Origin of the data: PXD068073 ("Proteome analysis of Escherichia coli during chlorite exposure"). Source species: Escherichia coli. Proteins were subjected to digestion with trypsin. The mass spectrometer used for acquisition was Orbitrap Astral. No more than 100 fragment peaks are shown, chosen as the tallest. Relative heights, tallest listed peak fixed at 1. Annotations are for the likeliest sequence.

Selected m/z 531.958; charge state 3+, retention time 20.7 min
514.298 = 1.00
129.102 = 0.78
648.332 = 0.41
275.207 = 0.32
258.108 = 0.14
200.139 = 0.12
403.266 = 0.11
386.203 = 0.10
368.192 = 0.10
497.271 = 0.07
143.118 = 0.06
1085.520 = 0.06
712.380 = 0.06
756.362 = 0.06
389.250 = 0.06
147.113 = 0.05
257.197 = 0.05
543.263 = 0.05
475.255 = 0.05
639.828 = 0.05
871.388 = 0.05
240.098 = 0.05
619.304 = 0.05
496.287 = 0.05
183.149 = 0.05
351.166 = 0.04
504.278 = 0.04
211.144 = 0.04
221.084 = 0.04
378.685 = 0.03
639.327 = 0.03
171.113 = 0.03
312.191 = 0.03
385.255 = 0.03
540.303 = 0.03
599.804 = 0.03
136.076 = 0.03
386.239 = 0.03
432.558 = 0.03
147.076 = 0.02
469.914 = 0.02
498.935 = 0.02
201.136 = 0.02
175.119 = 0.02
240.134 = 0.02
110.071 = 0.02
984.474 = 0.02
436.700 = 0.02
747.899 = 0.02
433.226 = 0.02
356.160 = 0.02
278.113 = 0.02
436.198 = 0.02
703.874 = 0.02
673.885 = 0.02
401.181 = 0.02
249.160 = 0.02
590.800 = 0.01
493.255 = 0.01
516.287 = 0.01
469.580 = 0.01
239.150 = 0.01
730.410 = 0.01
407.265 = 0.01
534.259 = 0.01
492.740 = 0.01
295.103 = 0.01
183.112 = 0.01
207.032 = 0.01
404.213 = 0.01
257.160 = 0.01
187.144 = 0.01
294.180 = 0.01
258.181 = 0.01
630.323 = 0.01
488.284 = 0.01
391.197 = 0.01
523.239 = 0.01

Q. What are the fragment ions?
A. y1 175.119, y3 389.250, y4 504.278, y5 619.304, y6 756.362, y6(2+) 378.685, y7 871.388, y7(2+) 436.198, y8 984.474, y8(2+) 492.740, y9 1085.520, y9(2+) 543.263, y10(2+) 599.804, y11(2+) 648.332, y11(3+) 432.558, y12(2+) 712.380, y12(3+) 475.255, y13(2+) 747.899, y13(3+) 498.935, b2 171.113, b9(2+) 488.284, y9-H2O(2+) 534.259, y10-H2O(2+) 590.800, y11-H2O(2+) 639.327, a2 143.118, int PLT-H2O 294.180, int PLT 312.191, int PLTLD 540.303, imm H 110.071, y11-H2O(2+) 13C 639.828

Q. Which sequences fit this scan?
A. VAKPLTLDHDDLTR 99%